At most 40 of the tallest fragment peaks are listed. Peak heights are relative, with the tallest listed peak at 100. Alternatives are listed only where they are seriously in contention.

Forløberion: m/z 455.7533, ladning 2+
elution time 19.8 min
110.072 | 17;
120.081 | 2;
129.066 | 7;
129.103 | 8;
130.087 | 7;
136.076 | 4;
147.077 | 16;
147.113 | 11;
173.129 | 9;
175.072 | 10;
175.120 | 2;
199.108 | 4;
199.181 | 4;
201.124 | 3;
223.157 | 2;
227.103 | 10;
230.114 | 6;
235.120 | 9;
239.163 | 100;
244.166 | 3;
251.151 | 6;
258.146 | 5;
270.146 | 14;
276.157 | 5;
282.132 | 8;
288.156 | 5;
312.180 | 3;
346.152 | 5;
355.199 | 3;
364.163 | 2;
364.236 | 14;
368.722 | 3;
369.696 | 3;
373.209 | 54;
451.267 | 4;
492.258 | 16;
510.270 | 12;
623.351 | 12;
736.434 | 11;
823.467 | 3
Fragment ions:
y1 +K	147.11
y2 +E	276.16
y3 +P	373.21
y4 +H	510.27
y5 +L	623.35
y5^2	312.18
y6 +L	736.43
y6^2	368.72
y7 +S	823.47
b2 +SS	175.07
b3 +L	288.16
y1-H2O	129.10
y1-NH3	130.09
y2-H2O	258.15
y3-H2O	355.20
y4-H2O	492.26
b3-H2O	270.15
a2	147.08
internal-SL-CO	173.13
internal-PE-CO	199.11
internal-SL	201.12
internal-LH-CO	223.16
internal-PE	227.10
internal-HP	235.12
internal-LH	251.15
internal-HPE-H2O	346.15
internal-HPE	364.16
internal-LLH	364.24
internal-SLLH	451.27
immonium H	110.07
Peptide: SSLLHPEK
Certainty: near certain, 99%
PTMs: none | Calculated mass: 909.4920 Da | Precursor error: +0.1 ppm | Intensity explained: 67% | Cleavages seen: 7 of 7 | Protein: Putative rRNA methyltransferase (dSpb1, Q9VXK5) | Measured neutral mass: 909.492 Da | Order not fixed by the main ion series: none

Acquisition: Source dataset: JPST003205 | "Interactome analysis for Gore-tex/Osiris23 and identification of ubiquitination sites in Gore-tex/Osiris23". The analysed material came from Drosophila melanogaster. S2 cells transfected with HA- or Flag-tagged Gox; RIPA lysis; immunoprecipitation with antibody magnetic beads; digestion; nanoLC C18 with LTQ-Orbitrap Velos Pro (CID, experiment 1) or Orbitrap Eclipse with Aurora column (HCD, experiments 2-3), data-dependent. Experimental condition: strain: Schneider 2 (S2) cells; material: cultured cells; medium: Sf-900II serum-free medium. The peptides come from proteins digested with trypsin.